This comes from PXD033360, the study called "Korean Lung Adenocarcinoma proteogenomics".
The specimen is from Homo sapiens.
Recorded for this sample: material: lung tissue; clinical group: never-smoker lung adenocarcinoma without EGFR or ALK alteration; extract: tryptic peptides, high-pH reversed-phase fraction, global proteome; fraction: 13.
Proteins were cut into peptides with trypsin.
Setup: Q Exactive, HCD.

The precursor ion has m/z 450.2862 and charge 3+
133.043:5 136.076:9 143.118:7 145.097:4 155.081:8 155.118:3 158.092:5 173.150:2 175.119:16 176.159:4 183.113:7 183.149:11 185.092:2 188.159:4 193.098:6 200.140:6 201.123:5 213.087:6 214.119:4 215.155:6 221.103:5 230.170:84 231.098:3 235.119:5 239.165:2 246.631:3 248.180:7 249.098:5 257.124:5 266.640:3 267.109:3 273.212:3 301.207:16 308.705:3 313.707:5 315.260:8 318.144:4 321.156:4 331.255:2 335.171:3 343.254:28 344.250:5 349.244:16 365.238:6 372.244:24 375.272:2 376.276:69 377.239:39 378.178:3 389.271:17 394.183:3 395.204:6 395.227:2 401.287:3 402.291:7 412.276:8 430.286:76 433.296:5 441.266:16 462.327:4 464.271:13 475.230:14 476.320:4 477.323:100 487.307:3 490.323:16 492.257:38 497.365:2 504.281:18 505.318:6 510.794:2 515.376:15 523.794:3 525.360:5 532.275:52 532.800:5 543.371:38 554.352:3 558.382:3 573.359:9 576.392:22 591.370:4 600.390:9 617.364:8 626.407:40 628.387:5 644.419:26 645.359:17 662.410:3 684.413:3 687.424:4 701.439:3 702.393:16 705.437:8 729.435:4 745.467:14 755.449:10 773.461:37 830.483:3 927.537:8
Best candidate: (tmt)-LSITEVTK(tmt) (firm, 99%)
PTMs: a TMT 6/10/11-plex tag on the N-terminus and a TMT 6/10/11-plex tag on K8; Chemical formula: C55[13C]8H111N11[15N]2O18; Calculated monoisotopic mass: 1347.8379 Da; Error: -0.8 ppm; Backbone bonds with an ion: 7 of 7; From protein: Unconventional myosin-Id (MYO1D, O94832); Measured neutral mass: 1347.837 Da
Fragment assignments:
  376.28 y1 +K(tmt)
  477.32 y2 +T
  239.17 y2++
  576.39 y3 +V
  705.44 y4 +E
  343.25 b1 +(tmt)-L
  430.29 b2 +S
  543.37 b3 +I
  644.42 b4 +T
  773.46 b5 +E
  558.38 y3-H2O
  687.42 y4-H2O
  395.23 y5-NH3++
  412.28 b2-H2O
  525.36 b3-H2O
  626.41 b4-H2O
  755.45 b5-H2O
  315.26 a1
  402.29 a2
  515.38 a3
  745.47 a5
  183.11 int. SI-H2O
  201.12 int. SI
  213.09 int. TE-H2O
  231.10 int. TE
  230.17 cleaved tag